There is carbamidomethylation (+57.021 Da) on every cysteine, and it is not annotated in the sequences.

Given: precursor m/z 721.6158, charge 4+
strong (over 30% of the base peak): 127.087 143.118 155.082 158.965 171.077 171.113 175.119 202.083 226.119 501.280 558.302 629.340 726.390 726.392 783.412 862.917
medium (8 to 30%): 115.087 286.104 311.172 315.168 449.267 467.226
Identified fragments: 127.087: int GP-CO | 143.118: a2 | 155.082: int GP | 171.077: int P[+15.9949]G | 171.113: b2 | 175.119: y1 | 226.119: int GPA | 286.104: int P[+15.9949]GD | 311.172: b4-H2O | 315.168: y7++ | 467.226: int P[+15.9949]GPAGA | 501.280: y5 | 558.302: y6 | 629.340: y7 | 726.390: y8 | 783.412: y9 | 862.917: y19++
Best hit: GLTGPIGPP[+15.9949]GPAGAP[+15.9949]GDKGETGPSGPAGPTGAR 30%

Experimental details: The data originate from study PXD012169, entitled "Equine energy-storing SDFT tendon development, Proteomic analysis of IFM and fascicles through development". Biological source: Equus caballus. Proteins were proteolysed with trypsin. Acquired on Q Exactive.